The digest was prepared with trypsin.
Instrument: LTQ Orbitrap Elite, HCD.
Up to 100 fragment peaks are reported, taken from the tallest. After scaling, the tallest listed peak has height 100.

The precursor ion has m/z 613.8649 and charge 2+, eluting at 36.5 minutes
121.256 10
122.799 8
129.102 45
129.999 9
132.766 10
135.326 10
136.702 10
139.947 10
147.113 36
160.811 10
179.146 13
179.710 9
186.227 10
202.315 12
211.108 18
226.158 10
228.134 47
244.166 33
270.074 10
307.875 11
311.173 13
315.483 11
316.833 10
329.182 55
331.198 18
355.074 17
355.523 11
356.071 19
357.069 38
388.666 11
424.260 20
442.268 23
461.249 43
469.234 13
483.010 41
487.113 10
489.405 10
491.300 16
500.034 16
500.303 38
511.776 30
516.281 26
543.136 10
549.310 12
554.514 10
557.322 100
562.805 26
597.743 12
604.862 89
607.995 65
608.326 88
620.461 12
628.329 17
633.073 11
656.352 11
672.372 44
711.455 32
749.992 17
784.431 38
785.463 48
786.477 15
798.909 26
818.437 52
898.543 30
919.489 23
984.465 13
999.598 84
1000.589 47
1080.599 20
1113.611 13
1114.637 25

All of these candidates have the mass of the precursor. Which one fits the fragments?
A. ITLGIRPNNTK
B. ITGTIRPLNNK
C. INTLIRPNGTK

(C)

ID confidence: almost certain, 99%
Interpreted peaks: y1 147.113; y5 516.281; y6 672.372; y7 785.463; y8 898.543; y9 999.598; y9²⁺ 500.303; y10²⁺ 557.322; b2 228.134; b3 329.182; b4 442.268; b6 711.455; b10 1080.599; y1-H2O 129.102; y9-H2O²⁺ 491.300; b2-NH3 211.108; b3-H2O 311.173; b4-H2O 424.260; parent-H2O²⁺ 604.862